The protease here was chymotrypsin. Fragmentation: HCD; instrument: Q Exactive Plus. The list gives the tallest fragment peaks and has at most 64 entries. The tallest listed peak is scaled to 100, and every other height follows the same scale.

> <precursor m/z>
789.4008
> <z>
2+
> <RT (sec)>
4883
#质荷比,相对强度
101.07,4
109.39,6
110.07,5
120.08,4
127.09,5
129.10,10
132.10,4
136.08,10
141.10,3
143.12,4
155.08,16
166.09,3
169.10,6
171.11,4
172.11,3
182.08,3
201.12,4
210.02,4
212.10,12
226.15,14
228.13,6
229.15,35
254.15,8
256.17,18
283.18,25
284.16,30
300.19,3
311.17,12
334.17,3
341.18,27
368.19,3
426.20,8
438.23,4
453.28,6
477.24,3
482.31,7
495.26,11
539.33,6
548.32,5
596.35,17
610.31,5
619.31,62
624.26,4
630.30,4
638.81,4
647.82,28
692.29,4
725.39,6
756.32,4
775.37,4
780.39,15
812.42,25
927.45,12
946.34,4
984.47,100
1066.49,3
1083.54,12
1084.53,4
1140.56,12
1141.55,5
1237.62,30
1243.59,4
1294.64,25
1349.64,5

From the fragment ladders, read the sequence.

Neutral mass 1576.787 Da (precursor m/z 789.4008, 2+).

y series, read from the C-terminus, starting from water plus a proton (19.018):
y1 132.10: +113.08 = L/I
y2 229.15: +97.05 = P
y4 482.31: +253.16 = a gap, perhaps P + R
y5 539.33: +57.02 = G
y6 596.35: +57.02 = G
y7 725.39: +129.04 = E
y8 812.42: +87.03 = S
y9 927.45: +115.03 = D
y10 984.47: +57.02 = G
y11 1083.54: +99.07 = V
y12 1140.56: +57.02 = G
y13 1237.62: +97.06 = P
y14 1294.64: +57.02 = G
How far from the last y ion to MH+? 283.15 = an unresolved gap

Here is the b series, read from the N-terminus and starting from a proton (1.007):
b? 284.16: +283.15 = an unresolved gap
b? 341.18: +57.02 = G
b? 438.23: +97.05 = P
b? 495.26: +57.03 = G
b? 1349.64: +854.38 = an unresolved gap
(MH+ - H2O) less the final b ion: 210.14 = a gap, perhaps L/I + P

Reading, N- to C-terminus: (283.15 Da)GPGVGDSEGG(253.16 Da)PL (unresolved stretches are given as masses). Leu and Ile weigh the same, so both are written L.

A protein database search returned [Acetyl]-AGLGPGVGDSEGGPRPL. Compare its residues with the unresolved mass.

The gap of 283.15 is [Acetyl]-AGL, calculated 283.153.
The gap of 253.16 is PR, calculated 253.154.
Its calculated mass is 1576.785 Da, and the precursor gives 1576.787.

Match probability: 99%
Identified fragments: 127.09 GP-CO internal, 132.10 y1, 143.12 GL-CO internal, 155.08 GP internal, 171.11 GL internal, 212.10 GPG internal, 228.13 GLG internal, 229.15 y2, 254.15 PGV internal, 256.17 a3, 284.16 b3, 311.17 GPGV internal, 341.18 b4, 426.20 PGVGD internal, 438.23 b5, 477.24 b6-H2O, 482.31 y4, 495.26 b6, 539.33 y5, 596.35 y6, 610.31 y13-H2O^2, 619.31 y13^2, 638.81 y14-H2O^2, 647.82 y14^2, 725.39 y7, 780.39 parent-H2O^2, 812.42 y8, 927.45 y9, 984.47 y10, 1083.54 y11, 1140.56 y12, 1237.62 y13, 1294.64 y14, 1349.64 b15